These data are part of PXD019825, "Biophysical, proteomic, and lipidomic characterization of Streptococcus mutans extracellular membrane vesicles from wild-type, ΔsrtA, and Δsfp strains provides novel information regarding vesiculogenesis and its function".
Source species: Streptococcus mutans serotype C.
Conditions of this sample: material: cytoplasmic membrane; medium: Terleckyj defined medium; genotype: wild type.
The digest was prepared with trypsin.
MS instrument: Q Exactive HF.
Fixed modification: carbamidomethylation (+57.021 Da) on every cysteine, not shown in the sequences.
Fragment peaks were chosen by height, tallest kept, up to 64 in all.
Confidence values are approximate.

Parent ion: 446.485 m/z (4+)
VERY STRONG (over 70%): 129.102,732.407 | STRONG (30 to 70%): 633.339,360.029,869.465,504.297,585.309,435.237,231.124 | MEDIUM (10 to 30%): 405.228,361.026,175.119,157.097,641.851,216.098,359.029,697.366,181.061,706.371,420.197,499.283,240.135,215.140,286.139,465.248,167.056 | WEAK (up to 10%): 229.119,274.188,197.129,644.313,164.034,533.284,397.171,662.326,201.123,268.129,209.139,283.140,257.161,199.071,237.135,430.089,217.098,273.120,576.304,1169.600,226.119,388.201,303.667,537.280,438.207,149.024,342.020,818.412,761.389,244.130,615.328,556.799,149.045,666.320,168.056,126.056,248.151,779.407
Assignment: SQGVEIGDKHVEVMVR
Assignment confidence: firm
Next best: none found
Modifications: none | Molecular formula: C75H127N23O25S | Bond coverage: 14 of 15 | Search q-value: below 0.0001 | Species: Streptococcus mutans | Order taken from the database: S1-Q2
Ion assignments: 129.102 (int(GV-CO)), 732.407 (y6), 633.339 (y5), 869.465 (y7), 504.297 (y4), 585.309 (y10++), 435.237 (y7++), 405.228 (y3), 175.119 (y1), 157.097 (int(GV)), 641.851 (y11++), 216.098 (b2), 697.366 (y12-H2O++), 706.371 (y12++), 499.283 (y8++), 286.139 (int(GVE)), 465.248 (int(HVEV)), 229.119 (int(VE)), 274.188 (y2), 201.123 (int(VE-CO)), 268.129 (int(GVE-H2O)), 209.139 (int(HV-CO)), 257.161 (y2-NH3), 199.071 (b2-NH3), 237.135 (int(HV)), 273.120 (b3), 576.304 (y10-H2O++), 1169.600 (y10), 388.201 (y3-NH3), 438.207 (int(GDKH)), 244.130 (int(DK)), 615.328 (y5-H2O), 556.799 (y9++)